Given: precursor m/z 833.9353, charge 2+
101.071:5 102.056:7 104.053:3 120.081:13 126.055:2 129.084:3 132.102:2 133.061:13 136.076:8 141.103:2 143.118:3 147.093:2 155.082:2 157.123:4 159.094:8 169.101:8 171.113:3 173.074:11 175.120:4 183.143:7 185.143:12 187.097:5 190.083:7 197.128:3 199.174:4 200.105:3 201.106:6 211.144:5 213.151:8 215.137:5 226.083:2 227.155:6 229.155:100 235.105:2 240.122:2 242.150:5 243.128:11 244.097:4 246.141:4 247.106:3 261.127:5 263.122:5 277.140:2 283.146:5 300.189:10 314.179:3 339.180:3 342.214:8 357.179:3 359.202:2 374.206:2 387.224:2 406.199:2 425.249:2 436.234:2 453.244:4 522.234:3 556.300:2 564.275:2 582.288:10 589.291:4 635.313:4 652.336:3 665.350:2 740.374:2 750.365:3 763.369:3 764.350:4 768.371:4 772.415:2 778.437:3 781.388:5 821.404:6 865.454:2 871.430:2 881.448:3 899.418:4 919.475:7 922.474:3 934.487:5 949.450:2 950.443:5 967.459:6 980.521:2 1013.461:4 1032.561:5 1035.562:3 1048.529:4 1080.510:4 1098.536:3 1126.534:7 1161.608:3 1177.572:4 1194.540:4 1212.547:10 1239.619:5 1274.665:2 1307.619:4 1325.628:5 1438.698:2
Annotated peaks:
ion	m/z
y1+ +I	132.102
y2+ +P	229.155
b2+ +QA	200.105
b7+	652.336
b8+ +E	781.388
b9+ +W	967.459
b12+ +MGG	1212.547
b13+ +I	1325.628
b14+ +I	1438.698
y2-H2O+	211.144
b6-NH3+	522.234
b7-NH3+	635.313
b8-H2O+	763.369
b8-NH3+	764.350
b9-H2O+	949.450
b9-NH3+	950.443
b10-H2O+	1080.510
b12-H2O+	1194.540
b13-H2O+	1307.619
a1+	101.071
int. PGQGL	453.244
int. PGQGLE	582.288
immonium E	102.056
immonium M	104.053
immonium W	159.094
Leading candidate: QAPGQGLEWMGGIIPI - confident, 99%
Modified residues: none
Measured neutral mass: 1665.856 Da
Peptide ends: one end was not made by the enzyme

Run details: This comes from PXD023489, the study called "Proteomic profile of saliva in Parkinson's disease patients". Source organism: Homo sapiens. Sample details: material: saliva. Proteins were proteolysed with trypsin. Tandem mass spectra were obtained on Q Exactive.